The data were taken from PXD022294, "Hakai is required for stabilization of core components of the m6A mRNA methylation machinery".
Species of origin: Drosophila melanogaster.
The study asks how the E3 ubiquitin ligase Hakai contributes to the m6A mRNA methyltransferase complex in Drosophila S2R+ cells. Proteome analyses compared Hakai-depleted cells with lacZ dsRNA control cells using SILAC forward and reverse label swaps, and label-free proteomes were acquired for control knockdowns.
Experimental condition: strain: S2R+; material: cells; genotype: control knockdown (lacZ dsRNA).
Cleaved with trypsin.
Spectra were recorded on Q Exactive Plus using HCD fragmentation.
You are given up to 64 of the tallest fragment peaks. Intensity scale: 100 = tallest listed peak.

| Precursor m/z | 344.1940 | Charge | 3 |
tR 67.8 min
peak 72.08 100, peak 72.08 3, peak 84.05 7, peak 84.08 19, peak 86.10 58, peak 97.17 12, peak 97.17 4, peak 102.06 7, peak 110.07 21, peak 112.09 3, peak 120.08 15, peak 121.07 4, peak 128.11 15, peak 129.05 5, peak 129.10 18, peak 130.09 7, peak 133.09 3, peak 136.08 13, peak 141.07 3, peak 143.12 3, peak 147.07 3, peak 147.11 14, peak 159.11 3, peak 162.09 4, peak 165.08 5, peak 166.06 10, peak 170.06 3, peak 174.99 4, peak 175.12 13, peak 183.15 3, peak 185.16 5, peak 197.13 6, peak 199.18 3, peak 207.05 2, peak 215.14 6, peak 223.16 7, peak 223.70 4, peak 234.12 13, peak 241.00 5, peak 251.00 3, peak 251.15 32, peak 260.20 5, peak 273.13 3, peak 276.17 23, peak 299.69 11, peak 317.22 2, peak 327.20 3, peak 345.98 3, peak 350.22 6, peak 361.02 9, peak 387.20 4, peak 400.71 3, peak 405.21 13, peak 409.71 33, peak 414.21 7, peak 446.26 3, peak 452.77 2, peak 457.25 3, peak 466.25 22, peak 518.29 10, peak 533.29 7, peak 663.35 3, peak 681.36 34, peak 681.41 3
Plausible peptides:
  VLHYLETR (prob. 99%)
Formula: C47H75N13O13 | Error: -0.5 ppm | Intensity explained: 63% | Cleavages seen: 7 of 7 | Observed mass: 1029.560 Da
Marked peaks:
m/z 72.08: immonium V
m/z 84.05: immonium E-H2O
m/z 86.10: immonium L/I
m/z 102.06: immonium E
m/z 110.07: immonium H
m/z 112.09: immonium R-NH3
m/z 136.08: immonium Y
m/z 175.12: y1
m/z 185.16: a2
m/z 223.16: int LH-CO
m/z 251.15: int LH
m/z 276.17: y2
m/z 350.22: b3
m/z 387.20: y3-H2O
m/z 400.71: y6-H2O^2+
m/z 405.21: y3
m/z 409.71: y6^2+
m/z 414.21: int LHY
m/z 457.25: y7-H2O^2+
m/z 466.25: y7^2+
m/z 518.29: y4
m/z 663.35: y5-H2O
m/z 681.36: y5